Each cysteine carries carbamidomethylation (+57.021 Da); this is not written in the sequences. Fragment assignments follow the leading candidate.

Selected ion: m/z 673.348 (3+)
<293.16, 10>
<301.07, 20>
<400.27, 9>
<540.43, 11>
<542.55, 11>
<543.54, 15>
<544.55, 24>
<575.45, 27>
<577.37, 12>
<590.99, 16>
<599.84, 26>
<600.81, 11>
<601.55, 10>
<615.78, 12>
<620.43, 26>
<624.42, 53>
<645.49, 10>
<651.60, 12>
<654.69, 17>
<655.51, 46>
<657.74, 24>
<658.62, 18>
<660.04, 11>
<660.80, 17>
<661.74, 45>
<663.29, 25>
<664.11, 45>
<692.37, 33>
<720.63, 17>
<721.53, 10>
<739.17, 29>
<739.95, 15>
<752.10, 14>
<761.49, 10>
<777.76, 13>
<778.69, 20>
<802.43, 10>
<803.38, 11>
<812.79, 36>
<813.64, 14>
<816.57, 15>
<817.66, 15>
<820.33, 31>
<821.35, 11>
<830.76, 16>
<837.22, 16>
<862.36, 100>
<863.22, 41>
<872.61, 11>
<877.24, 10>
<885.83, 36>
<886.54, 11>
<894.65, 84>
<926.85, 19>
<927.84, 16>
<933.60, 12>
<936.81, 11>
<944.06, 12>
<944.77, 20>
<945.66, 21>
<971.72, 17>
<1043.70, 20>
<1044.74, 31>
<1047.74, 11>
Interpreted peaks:
y16++: 894.65
b12++: 664.11
b16++: 885.83
y6: 692.37
y7: 820.33
b11++: 599.84
b14++: 778.69
b9: 971.72
y15++: 837.22
b10++: 543.54
y13++: 752.10
y17++: 944.06
y8: 933.60
y5: 577.37
b17++: 936.81
y7-NH3: 803.38
y7 13C: 821.35
b8: 872.61
Shortlist:
1. MVDGIRSLVNLQN(deam)NSQTK, 60%
2. MVDGIRSLVNLQNNSQ(deam)TK, 30%
3. MVDGIRSLVNLQNN(deam)SQTK, 5%
The peaks do not settle the modification site.
Taxon: Bacillus subtilis
Precursor neutral mass: 2017.022 Da

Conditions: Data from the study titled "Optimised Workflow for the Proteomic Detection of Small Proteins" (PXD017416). This sample is of Bacillus subtilis subsp. subtilis str. 168 origin. Protein digestion was performed with trypsin. The data were collected using CID fragmentation. Low-resolution MS/MS; allow 0.5 m/z on fragment masses.